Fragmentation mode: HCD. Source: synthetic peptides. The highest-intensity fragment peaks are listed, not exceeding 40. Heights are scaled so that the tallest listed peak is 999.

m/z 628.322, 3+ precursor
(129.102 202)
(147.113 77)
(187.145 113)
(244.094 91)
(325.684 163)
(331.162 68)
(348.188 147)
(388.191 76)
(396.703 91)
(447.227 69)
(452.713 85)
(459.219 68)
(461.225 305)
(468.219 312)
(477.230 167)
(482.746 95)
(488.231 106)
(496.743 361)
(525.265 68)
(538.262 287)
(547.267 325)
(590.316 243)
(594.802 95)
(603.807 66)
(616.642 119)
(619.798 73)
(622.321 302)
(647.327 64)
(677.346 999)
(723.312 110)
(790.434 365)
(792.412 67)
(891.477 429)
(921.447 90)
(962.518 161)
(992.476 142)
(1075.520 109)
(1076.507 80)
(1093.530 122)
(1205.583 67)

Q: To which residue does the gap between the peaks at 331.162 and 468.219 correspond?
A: The peaks are 137.057 apart, matching histidine (H) with residue mass 137.059.

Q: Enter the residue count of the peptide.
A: Length: 17 residues.

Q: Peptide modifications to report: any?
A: No.

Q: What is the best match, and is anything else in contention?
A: KSDHPINEATISIENSK
ID confidence: 0.99
Competing matches: n/a

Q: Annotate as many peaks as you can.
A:
129.102	y1-H2O
147.113	y1
244.094	internal NE
331.162	b3
348.188	y3
388.191	b7-NH3^2+
396.703	b7^2+
452.713	b8-NH3^2+
459.219	y4-H2O
461.225	b8^2+
468.219	b4
477.230	y4
488.231	b9-NH3^2+
496.743	b9^2+
525.265	internal PINEA
538.262	b10-H2O^2+
547.267	b10^2+
590.316	y5
594.802	b11-H2O^2+
603.807	b11^2+
622.321	prec-H2O^3+
647.327	b12^2+
677.346	y6
790.434	y7
792.412	b7
891.477	y8
921.447	b8
962.518	y9
992.476	b9
1075.520	b10-H2O
1076.507	b10-NH3
1093.530	b10
1205.583	y11

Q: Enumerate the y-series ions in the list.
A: y1, y3, y4, y5, y6, y7, y8, y9 and y11.